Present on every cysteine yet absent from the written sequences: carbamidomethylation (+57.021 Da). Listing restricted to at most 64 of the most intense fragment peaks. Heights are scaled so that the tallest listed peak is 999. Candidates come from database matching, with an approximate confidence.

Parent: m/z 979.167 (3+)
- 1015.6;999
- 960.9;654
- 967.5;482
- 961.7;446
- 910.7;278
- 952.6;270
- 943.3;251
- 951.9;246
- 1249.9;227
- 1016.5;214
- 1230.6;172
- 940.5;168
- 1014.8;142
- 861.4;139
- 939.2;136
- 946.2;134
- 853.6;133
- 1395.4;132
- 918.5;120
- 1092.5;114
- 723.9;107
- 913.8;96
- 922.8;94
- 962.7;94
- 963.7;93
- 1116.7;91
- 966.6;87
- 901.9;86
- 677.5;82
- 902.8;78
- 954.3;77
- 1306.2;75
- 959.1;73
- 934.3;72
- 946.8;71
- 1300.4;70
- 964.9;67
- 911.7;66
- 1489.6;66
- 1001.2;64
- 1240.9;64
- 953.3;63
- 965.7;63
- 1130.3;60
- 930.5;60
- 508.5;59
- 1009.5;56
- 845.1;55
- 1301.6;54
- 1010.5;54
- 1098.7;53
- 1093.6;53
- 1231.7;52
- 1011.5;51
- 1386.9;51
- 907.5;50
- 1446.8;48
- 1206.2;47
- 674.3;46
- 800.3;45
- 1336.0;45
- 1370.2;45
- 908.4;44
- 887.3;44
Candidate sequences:
- VPQISTNQSHPSAVSTANTPGPSPNEALK(+6) [confident]
Modified residues: a heavy SILAC label on K29; Molecular formula: C118[13C]6H201N37O45; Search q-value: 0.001; Protein: Protein STE50 (STE50, P25344); Taxon: Saccharomyces cerevisiae; Neutral mass: 2934.479 Da; Order not fixed by the main ion series: T6-H10, P11-A13, S15-A17, P22-S23, P24-K29
Annotation: 674.3 -> b13++; 677.5 -> y6; 723.9 -> b14++; 853.6 -> b17++; 861.4 -> y8; 901.9 -> b18-NH3++ or b18-H2O++; 910.7 -> b18++; 918.5 -> y9; 922.8 -> y19++; 946.2 -> y28+++; 951.9 -> b19-H2O++; 960.9 -> b19++; 1009.5 -> b20++; 1015.6 -> y10; 1016.5 -> y10 isotope; 1092.5 -> b10; 1093.6 -> b10 isotope; 1116.7 -> y11; 1130.3 -> b23++; 1206.2 -> y24++; 1230.6 -> y12; 1231.7 -> y12 isotope; 1249.9 -> y25++; 1306.2 -> y26++; 1370.2 -> y27++; 1446.8 -> b14

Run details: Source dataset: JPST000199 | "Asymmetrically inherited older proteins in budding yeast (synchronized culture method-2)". This sample is of Saccharomyces cerevisiae origin. Experimental condition: run type: fraction series; material: daughter cells; time: one synchronized cell cycle from virgin G1 cells; fraction: 16. Digestion enzyme: trypsin. The spectra were recorded on LTQ Orbitrap. Expect fragment mass errors of up to 0.5 m/z.